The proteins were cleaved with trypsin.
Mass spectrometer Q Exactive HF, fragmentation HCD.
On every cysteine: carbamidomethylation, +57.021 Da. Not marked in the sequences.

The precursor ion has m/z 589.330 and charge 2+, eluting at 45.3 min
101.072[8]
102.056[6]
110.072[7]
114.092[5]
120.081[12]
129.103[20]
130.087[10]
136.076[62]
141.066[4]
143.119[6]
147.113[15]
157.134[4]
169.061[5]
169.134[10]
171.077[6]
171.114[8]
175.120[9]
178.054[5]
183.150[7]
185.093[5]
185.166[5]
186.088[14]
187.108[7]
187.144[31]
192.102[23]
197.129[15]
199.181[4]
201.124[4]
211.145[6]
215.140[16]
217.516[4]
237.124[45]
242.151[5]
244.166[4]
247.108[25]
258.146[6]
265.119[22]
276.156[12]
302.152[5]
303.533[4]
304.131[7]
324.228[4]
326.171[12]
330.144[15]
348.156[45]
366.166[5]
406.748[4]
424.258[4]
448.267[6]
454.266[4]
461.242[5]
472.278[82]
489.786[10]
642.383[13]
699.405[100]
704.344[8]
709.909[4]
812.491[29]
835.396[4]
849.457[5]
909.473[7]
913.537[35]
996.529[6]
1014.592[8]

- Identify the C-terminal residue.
  K = lysine.

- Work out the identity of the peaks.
  y1 147.113, y2 276.156, y4 472.278, y6 642.383, y7 699.405, y8 812.491, y8++ 406.748, y9 913.537, y10 1014.592, b2 265.119, b3 366.166, y1-H2O 129.103, y1-NH3 130.087, y2-H2O 258.146, y4-H2O 454.266, y9-H2O++ 448.267, b2-H2O 247.108, b3-H2O 348.156, b4-H2O 461.242, a2 237.124, IG-CO internal 143.119, PV-CO internal 169.134, IG internal 171.114, IP-CO internal 183.150, TI-CO internal 187.144, PV internal 197.129, IP internal 211.145, TI internal 215.140, PVE internal 326.171, E immonium 102.056, Y immonium 136.076

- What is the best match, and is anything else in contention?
  YTTIGGIPVEK
Reliability: very strong

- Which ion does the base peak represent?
  m/z 699.405 corresponds to y7, i.e. the last 7 residues (GGIPVEK), charge 1+.